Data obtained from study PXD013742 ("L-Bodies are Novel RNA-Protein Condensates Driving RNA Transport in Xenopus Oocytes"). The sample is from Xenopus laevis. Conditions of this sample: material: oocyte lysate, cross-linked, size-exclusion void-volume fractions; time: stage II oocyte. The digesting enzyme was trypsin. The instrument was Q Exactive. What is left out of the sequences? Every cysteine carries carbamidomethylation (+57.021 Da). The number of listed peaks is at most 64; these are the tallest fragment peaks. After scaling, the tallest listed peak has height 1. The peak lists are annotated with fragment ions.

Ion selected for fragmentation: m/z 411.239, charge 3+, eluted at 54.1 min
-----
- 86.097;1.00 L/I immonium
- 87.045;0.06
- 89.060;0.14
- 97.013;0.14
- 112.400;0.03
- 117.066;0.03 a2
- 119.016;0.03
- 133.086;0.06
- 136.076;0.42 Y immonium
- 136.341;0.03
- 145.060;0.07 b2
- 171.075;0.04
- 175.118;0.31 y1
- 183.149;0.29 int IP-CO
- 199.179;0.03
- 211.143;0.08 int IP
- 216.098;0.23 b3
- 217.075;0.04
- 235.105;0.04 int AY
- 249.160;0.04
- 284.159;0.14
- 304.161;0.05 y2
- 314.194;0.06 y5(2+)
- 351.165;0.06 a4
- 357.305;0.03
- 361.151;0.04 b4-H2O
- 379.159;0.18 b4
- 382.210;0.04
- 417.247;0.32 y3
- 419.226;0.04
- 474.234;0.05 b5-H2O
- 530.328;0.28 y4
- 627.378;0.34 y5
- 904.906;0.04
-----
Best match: SGAYLIPLLER
Certainty: near certain
Mods: none; Monoisotopic mass: 1230.6972 Da; Bond coverage: 8 of 10; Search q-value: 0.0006; Observed mass: 1230.695 Da; Stretches of unproven order: S1-G2